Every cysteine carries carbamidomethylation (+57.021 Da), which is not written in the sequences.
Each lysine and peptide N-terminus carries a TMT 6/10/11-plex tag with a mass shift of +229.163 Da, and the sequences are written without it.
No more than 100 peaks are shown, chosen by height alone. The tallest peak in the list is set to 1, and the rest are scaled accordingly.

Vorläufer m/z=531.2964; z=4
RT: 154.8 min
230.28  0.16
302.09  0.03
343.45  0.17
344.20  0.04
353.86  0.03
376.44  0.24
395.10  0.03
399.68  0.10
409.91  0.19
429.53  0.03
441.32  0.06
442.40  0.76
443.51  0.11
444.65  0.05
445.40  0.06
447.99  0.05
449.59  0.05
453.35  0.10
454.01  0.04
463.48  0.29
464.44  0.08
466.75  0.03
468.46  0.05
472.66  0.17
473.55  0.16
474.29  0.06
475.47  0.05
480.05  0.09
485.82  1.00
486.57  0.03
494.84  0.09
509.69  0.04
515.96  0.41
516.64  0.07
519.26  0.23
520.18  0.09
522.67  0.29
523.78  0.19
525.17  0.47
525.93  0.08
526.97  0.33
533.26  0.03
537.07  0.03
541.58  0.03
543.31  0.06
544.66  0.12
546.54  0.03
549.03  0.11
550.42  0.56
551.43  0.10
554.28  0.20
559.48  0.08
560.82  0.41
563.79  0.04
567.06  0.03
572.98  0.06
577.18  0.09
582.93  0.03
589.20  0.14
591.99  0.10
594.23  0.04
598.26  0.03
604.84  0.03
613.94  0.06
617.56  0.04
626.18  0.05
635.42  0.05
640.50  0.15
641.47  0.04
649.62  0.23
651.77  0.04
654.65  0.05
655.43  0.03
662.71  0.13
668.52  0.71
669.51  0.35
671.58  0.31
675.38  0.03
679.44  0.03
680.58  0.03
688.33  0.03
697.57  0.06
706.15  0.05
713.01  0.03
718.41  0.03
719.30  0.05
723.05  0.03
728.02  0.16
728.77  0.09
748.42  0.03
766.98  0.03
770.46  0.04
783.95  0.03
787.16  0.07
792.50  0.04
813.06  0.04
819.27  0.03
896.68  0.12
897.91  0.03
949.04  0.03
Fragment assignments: no assignments
Call: none found

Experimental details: Species sampled: Mus musculus. Cross-sectional aging study of hearts from genetically diverse Diversity Outbred mice at 6, 12 and 18 months of age, combining transcriptome and TMT proteome data to find age-related changes and genetic loci modulating them. Ten mice of mixed age and sex were labelled per TMT 10-plex batch, and each batch was fractionated. Recorded for this sample: strain: Diversity Outbred; material: heart; mixed in run: 10 mice of ages 6, 12 and 18 months, both sexes. The digesting enzyme was trypsin. Fragment spectra were generated by CID and measured on Orbitrap Fusion. Fragment tolerance: 0.5 m/z.